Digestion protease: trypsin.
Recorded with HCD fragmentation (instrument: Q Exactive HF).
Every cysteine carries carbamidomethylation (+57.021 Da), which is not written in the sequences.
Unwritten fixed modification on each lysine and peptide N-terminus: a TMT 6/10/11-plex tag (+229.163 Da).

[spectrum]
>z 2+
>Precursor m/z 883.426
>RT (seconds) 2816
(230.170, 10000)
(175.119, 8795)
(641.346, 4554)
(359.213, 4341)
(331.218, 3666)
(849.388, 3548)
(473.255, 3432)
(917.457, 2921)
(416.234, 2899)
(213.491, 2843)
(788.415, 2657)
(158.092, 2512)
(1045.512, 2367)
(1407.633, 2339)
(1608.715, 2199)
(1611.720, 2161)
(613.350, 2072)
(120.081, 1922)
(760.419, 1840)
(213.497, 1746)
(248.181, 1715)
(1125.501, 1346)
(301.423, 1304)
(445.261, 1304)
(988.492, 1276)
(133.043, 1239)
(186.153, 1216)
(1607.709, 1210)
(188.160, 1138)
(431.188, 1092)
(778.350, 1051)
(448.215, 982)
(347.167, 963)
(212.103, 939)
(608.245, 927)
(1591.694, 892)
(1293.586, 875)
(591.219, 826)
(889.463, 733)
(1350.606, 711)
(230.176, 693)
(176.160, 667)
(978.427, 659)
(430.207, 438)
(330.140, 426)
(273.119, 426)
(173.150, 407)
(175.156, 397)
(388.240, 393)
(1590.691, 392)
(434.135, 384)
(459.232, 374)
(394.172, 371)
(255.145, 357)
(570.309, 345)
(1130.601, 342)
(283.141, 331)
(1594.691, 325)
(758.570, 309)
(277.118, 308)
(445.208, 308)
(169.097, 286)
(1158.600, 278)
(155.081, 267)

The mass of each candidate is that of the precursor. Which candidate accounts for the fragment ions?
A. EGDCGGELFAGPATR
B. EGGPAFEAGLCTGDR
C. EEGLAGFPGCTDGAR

Pick B, EGGPAFEAGLCTGDR.

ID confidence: 99%
Peak assignments: {"175.119": "y1", "347.167": "y3", "448.215": "y4", "608.245": "y5", "778.350": "y7", "849.388": "y8", "978.427": "y9", "1125.501": "y10", "1293.586": "y12", "1350.606": "y13", "1407.633": "y14", "359.213": "b1", "416.234": "b2", "473.255": "b3", "570.309": "b4", "641.346": "b5", "788.415": "b6", "917.457": "b7", "988.492": "b8", "1045.512": "b9", "1158.600": "b10", "158.092": "y1-NH3", "273.119": "y2-NH3", "330.140": "y3-NH3", "430.207": "y4-H2O", "431.188": "y4-NH3", "591.219": "y5-NH3", "331.218": "a1", "388.240": "a2", "445.261": "a3", "613.350": "a5", "760.419": "a6", "889.463": "a7", "1130.601": "a10", "155.081": "internal-GP", "169.097": "internal-PA", "212.103": "internal-GGP", "277.118": "internal-FE", "283.141": "internal-GGPA", "434.135": "internal-CTGD", "445.208": "internal-PAFE", "120.081": "immonium F", "133.043": "immonium C(cam)", "230.170": "tag ion"}